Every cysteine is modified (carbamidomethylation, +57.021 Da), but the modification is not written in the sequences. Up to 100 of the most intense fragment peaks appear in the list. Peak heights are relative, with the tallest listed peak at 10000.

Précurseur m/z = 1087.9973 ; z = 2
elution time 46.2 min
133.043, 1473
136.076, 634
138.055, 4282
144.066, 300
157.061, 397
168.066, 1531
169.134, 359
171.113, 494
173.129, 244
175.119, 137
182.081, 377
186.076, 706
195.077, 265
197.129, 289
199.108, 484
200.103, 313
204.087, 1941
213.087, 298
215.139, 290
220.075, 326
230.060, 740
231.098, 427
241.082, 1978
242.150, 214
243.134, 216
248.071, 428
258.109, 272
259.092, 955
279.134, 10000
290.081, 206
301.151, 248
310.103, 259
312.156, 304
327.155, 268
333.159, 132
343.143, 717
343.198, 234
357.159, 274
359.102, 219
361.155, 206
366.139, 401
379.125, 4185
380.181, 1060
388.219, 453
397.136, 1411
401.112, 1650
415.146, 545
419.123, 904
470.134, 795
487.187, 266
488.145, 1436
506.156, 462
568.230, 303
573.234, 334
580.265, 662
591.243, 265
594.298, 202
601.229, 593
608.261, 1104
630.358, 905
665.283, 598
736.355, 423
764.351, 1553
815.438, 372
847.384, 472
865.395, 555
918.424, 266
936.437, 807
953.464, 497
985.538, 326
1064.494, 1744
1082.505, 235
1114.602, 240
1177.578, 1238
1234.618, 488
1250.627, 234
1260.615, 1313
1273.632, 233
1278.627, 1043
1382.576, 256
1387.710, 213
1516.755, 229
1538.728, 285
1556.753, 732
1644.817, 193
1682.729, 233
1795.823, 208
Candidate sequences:
  EECSIPVCGGHGVTAQLTPY (90%)
Formula: C92H143N25O32S2; Bond coverage: 9 of 19; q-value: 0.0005; Precursor neutral mass: 2173.980 Da; Termini: one end was not made by the enzyme; Order not fixed by the main ion series: P6-V13, T14-Q16
Annotated peaks: 182.081 = y1 +Y | 279.134 = y2 +P | 380.181 = y3 +T | 1556.753 = y15 | 259.092 = b2 +EE | 419.123 = b3 +C | 506.156 = b4 +S | 1382.576 = b13 | 1682.729 = b16 +TAQ | 1795.823 = b17 +L | 241.082 = b2-H2O | 401.112 = b3-H2O | 488.145 = b4-H2O | 601.229 = b5-H2O | 231.098 = a2 | 301.151 = int TAQ | 343.143 = int CSI-H2O | 343.198 = int QLT | 357.159 = int PVC | 361.155 = int CSI | 608.261 = int PVCGGH | 133.043 = immonium C(cam) | 136.076 = immonium Y

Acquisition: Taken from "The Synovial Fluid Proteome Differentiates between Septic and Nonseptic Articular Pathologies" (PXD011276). The sample was taken from Equus caballus. The study profiles the equine synovial fluid proteome to find protein markers that separate septic from non-septic joint disease, and osteoarthritis from osteochondrosis. Synovial fluid from clinically diagnosed horses and from healthy abattoir joints was compared by label-free quantitative proteomics. The runs here cover the healthy, osteoarthritis and osteochondrosis groups. Conditions of this sample: material: synovial fluid; health: healthy; collection: post mortem, abattoir; extract: ProteoMiner low-abundance protein enrichment, on-bead tryptic digest. Proteolysis was carried out with trypsin. Source instrument: Q Exactive.